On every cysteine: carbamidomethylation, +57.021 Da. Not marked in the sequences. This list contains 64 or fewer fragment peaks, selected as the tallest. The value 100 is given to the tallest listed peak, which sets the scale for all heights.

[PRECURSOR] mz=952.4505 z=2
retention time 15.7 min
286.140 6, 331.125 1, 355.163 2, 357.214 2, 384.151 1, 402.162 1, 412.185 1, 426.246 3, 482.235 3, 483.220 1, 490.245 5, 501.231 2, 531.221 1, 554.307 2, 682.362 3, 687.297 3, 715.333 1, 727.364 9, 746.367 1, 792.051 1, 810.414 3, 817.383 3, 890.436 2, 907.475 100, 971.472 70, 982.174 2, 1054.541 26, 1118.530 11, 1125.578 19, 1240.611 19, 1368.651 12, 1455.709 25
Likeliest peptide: VADVSGADAFPGAQQPAM[+15.9949]R
Chance of being right: 90%
Close rivals: none in contention
Mods: oxidation on M18
Precursor error: -1.6 ppm
Intensity explained: 88%
Backbone bonds with an ion: 7 of 18
Source protein: Thioredoxin domain-containing protein (BN1205_017170, B9Q5T1)
Position in protein: 446-464
Taxon: Toxoplasma gondii
Residues whose order the peaks leave open: V1-D3, V4-D8, P11-G12, P16-R19
Explained peaks: y9-CH4SO 907.475, y9 971.472, y10-CH4SO 1054.541, y15-CH4SO 1455.709, y12-CH4SO 1240.611, y11-CH4SO 1125.578, y10 1118.530, b3 286.140, y4 490.245, y7 817.383, y4-CH4SO 426.246, int. PGAQQ 482.235, y6-CH4SO 682.362, y5-CH4SO 554.307, b8 715.333, y6 746.367, int. SGAD 331.125

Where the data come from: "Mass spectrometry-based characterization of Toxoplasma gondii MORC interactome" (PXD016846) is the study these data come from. Species listed for the study: Toxoplasma gondii RH and Toxoplasma gondii PRU. Conditions of this sample: genotype: HA-Flag-tagged MORC, ku80 knockout; material: parasite cell extract, affinity purified eluate gel band; treatment: anti-FLAG pull-down of MORC. The proteins had been digested by trypsin.